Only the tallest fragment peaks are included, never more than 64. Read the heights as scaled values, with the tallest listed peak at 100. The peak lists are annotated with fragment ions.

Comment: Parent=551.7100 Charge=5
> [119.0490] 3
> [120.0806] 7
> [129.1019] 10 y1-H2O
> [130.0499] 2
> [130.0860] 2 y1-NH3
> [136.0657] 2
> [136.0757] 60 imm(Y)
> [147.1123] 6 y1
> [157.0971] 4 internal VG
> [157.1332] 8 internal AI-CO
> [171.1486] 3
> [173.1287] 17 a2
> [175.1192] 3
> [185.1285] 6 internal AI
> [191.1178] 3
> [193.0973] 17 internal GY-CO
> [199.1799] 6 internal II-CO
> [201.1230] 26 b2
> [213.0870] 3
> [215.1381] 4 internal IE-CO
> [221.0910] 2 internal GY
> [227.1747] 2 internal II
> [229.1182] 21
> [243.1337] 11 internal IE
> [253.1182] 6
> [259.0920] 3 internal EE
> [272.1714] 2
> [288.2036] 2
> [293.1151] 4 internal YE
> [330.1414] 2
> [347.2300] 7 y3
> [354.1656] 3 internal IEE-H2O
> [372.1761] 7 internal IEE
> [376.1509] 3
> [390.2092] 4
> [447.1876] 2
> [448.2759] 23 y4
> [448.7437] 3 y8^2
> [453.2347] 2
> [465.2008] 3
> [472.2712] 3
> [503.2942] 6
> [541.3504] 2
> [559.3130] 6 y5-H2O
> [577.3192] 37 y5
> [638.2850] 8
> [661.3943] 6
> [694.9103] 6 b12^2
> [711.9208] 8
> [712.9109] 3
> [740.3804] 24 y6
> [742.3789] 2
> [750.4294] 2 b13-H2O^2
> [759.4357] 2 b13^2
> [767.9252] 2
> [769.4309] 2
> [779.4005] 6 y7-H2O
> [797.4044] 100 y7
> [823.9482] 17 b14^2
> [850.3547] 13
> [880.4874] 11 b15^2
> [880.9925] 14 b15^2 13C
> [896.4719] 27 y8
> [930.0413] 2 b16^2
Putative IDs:
1) SLYKDKEKVAIIEELVVGYETSLK, probability 0.99
PTMs: none | Formula: C126H208N28O40 | Theoretical neutral mass: 2753.5103 Da | Mass error: +1.2 ppm | Protein: N-alpha-acetyltransferase 15, NatA auxiliary subunit (NAA15, Q9BXJ9) | Taxon: Homo sapiens

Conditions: The sample was obtained from Homo sapiens. Cleaved with trypsin. Method used for fragmentation: HCD.